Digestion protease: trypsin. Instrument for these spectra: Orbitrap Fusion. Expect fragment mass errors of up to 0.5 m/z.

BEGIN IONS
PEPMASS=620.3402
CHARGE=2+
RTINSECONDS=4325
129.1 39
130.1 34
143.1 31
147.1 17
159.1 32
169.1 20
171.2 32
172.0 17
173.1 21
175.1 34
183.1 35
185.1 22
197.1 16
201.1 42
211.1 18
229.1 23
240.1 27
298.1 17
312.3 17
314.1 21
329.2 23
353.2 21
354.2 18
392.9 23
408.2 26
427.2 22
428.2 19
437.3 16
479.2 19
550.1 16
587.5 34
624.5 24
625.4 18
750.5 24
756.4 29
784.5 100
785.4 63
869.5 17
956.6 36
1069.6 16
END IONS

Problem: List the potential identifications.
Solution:
1) IGLSINYAGGFK [99%]

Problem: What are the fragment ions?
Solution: y1 +K = 147.1, y4 +GGF = 408.2, y5 +A = 479.2, y7 +NY = 756.4, y8 +I = 869.5, y9 +S = 956.6, y10 +L = 1069.6, b2 +IG = 171.2, y1-H2O = 129.1, b4-H2O = 353.2, a2 = 143.1

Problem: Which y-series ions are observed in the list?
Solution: y1, y4, y5, y7, y8, y9 and y10.

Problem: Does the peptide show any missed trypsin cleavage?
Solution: No, none.

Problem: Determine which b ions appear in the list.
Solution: b2.

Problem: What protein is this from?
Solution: Luciferase-like oxidoreductase (MSMEI_6425, I7GFZ2), residues 3 to 14.